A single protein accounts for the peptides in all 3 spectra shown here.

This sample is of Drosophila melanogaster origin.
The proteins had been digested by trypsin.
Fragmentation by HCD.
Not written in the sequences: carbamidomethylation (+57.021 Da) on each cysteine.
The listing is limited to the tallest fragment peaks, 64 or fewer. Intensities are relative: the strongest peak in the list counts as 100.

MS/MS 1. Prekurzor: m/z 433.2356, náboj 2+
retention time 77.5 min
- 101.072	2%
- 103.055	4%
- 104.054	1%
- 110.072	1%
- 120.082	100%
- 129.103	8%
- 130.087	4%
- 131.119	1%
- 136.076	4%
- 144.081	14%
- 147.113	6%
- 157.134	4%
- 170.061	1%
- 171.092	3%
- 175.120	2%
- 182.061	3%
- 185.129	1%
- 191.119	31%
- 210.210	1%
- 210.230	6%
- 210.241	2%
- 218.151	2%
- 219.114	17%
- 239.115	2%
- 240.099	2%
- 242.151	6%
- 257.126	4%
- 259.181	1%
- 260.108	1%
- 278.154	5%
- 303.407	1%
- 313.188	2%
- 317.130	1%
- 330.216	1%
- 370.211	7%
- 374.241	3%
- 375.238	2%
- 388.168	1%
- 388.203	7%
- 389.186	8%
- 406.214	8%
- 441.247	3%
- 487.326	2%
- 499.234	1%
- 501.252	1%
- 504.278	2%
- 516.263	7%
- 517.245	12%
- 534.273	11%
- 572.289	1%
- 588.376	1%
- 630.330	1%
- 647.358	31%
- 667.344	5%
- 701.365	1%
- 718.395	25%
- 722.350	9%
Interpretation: FAIQQMK
Assignment confidence: firm, 99%
Close rivals: none
Ion assignments: 101.07 Imm-Q, 104.05 Imm-M, 120.08 Imm-F, 129.10 y1-H2O, 130.09 y1-NH3, 147.11 y1, 157.13 internal-AI-CO, 185.13 internal-AI, 191.12 a2, 219.11 b2, 242.15 internal-IQ, 257.13 internal-QQ, 260.11 internal-QM, 278.15 y2, 313.19 internal-AIQ, 370.21 internal-IQQ, 388.17 internal-QQM, 388.20 y3-H2O, 389.19 y3-NH3, 406.21 y3, 441.25 internal-AIQQ, 501.25 internal-IQQM, 516.26 y4-H2O, 517.25 y4-NH3, 534.27 y4, 630.33 y5-NH3, 647.36 y5, 701.37 y6-NH3, 718.40 y6

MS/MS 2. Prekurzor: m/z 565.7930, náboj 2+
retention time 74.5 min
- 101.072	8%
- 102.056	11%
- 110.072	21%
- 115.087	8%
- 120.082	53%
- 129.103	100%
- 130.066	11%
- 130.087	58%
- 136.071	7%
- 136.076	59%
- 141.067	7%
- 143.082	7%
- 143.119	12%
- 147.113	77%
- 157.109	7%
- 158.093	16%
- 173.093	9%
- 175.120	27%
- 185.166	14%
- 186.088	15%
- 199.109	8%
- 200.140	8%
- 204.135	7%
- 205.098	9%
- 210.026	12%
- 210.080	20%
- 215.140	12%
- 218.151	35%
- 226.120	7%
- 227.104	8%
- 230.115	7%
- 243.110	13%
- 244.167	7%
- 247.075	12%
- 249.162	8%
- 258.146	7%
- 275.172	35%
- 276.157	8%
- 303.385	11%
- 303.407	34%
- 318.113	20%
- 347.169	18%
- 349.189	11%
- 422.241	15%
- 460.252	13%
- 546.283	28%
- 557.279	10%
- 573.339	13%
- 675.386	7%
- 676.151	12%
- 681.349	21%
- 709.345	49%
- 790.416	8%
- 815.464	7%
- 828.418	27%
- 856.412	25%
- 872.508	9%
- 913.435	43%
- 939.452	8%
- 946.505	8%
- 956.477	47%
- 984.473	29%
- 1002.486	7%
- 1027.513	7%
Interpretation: RQNFYFGAK
Assignment confidence: firm, 99%
Close rivals: none
Ion assignments: 101.07 Imm-Q, 120.08 Imm-F, 129.10 y1-H2O, 130.09 y1-NH3, 136.08 Imm-Y, 147.11 y1, 200.14 y2-H2O, 205.10 internal-FG, 218.15 y2, 243.11 internal-QN, 258.15 y3-NH3, 275.17 y3, 422.24 y4, 546.28 b4, 557.28 prec-NH3 2+, 681.35 a5, 709.35 b5, 828.42 a6, 856.41 b6, 913.44 b7, 956.48 a8, 984.47 b8

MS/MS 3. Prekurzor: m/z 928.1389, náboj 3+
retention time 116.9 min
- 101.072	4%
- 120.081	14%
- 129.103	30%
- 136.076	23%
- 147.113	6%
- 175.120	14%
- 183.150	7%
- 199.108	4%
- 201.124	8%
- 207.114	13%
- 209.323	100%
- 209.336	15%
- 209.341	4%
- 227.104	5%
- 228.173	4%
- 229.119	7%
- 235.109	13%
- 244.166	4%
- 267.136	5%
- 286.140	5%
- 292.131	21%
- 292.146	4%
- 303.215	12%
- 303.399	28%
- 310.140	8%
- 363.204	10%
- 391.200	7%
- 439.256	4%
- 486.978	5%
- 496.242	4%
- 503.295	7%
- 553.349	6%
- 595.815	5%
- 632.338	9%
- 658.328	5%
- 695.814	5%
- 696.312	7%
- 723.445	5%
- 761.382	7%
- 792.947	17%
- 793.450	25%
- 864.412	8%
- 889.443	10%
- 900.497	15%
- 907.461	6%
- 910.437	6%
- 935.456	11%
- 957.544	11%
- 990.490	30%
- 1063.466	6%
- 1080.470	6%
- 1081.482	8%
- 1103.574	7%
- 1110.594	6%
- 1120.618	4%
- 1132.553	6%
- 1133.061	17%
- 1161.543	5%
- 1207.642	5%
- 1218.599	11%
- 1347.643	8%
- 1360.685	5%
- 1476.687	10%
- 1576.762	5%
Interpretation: SFGVKPILDYSVEEDITQEEAEKR
Assignment confidence: firm, 99%
Close rivals: none
Ion assignments: 101.07 Imm-Q, 120.08 Imm-F, 136.08 Imm-Y, 175.12 y1, 207.11 a2, 235.11 b2, 292.13 b3, 303.22 y2, 363.20 a4, 391.20 b4, 439.26 internal-PILD, 503.30 y4, 595.82 b11-NH3 2+, 632.34 y5, 761.38 y6, 889.44 y7, 957.54 b9, 990.49 y8, 1103.57 y9, 1120.62 b10, 1132.55 y19 2+, 1207.64 b11, 1218.60 y10, 1347.64 y11, 1476.69 y12

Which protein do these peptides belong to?
Proline dehydrogenase 1, mitochondrial (slgA, Q04499).

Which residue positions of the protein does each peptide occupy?
SFGVKPILDYSVEEDITQEEAEKR (198-221), RQNFYFGAK (500-508), FAIQQMK (580-586).

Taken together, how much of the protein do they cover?
Coverage: 40 of 681 residues, 6%.